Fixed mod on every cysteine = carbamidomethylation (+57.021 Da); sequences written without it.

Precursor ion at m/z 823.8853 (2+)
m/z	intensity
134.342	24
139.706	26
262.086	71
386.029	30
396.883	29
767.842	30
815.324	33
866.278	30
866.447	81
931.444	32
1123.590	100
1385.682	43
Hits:
1) NM[+15.9949]DFGSLWAALSYR (60%)
Fragment matches:
134.342	24	?
139.706	26	?
262.086	71	b_2
386.029	30	?
396.883	29	?
767.842	30	?
815.324	33	?
866.278	30	?
866.447	81	y_7
931.444	32	?
1123.590	100	y_10
1385.682	43	y_12

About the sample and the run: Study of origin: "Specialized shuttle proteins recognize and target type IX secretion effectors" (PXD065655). Sampled organism(s): Flavobacterium johnsoniae. Cells cross-linked with DSSO, lysed in DDM, anti-GFP agarose pull-down, short SDS-PAGE stacking, in-gel trypsin digest; nanoLC C18 50 cm, Q Exactive Plus, data-dependent top-10 HCD, label-free quantification. Conditions of this sample: strain: CJ1827 (streptomycin-resistant derivative of ATCC 17061); material: cell lysate; medium: Casitone Yeast Extract (CYE); extract: anti-GFP co-immunoprecipitation after DSSO cross-linking. Enzymatic digestion was performed using trypsin. The spectra were recorded on Q Exactive Plus. Charge deconvolution was applied to those fragments whose charge was readable.